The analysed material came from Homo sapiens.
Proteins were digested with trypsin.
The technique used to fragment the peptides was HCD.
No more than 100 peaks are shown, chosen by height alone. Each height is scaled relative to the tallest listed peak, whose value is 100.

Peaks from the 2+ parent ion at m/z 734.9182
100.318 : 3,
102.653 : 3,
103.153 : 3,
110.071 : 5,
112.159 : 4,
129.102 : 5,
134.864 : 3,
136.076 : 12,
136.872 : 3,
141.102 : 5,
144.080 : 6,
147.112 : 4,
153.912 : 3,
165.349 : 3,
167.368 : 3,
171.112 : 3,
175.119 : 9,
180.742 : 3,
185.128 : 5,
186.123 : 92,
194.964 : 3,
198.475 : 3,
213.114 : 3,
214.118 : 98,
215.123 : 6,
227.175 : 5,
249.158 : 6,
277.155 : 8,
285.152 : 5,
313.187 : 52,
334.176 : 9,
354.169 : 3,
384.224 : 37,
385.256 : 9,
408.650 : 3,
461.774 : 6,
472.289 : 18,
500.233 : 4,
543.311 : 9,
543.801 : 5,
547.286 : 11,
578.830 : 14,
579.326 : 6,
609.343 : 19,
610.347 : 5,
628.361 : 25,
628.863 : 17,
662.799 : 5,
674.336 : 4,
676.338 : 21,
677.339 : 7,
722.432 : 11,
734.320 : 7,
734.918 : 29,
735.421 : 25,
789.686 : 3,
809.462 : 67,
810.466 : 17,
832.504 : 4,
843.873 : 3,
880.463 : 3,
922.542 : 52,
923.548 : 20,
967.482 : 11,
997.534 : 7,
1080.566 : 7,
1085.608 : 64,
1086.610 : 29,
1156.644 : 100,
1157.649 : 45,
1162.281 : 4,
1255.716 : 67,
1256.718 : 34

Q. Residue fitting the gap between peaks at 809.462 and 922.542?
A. A difference of 113.080 is observed; it matches leucine or isoleucine (L/I), residue mass 113.084.

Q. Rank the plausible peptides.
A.
1. NVVAYISLHSPIR [confident, 99%]

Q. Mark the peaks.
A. y1 at 175.12, y3 at 385.26, y4 at 472.29, y5 at 609.34, y6 at 722.43, y7 at 809.46, y8 at 922.54, y8(2+) at 461.77, y9 at 1085.61, y9(2+) at 543.31, y10 at 1156.64, y10(2+) at 578.83, y11 at 1255.72, y11(2+) at 628.36, b2 at 214.12, b3 at 313.19, b4 at 384.22, b5 at 547.29, a2 at 186.12, precursor(2+) at 734.92, internal-VA at 171.11, internal-YI-28 at 249.16, internal-YI at 277.16, internal-VAY at 334.18, immonium H at 110.07, immonium Y at 136.08, b2 isotope at 215.12, y5 isotope at 610.35, y11(2+) isotope at 628.86, precursor(2+) isotope at 735.42, y7 isotope at 810.47, y8 isotope at 923.55, y9 isotope at 1086.61, y10 isotope at 1157.65, y11 isotope at 1256.72

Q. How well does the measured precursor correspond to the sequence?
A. A theoretical m/z of 734.9172 puts the error at +1.4 ppm.

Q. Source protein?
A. Inactive N-acetylated-alpha-linked acidic dipeptidase-like protein 2 (NAALADL2, Q58DX5), residues 520 to 532.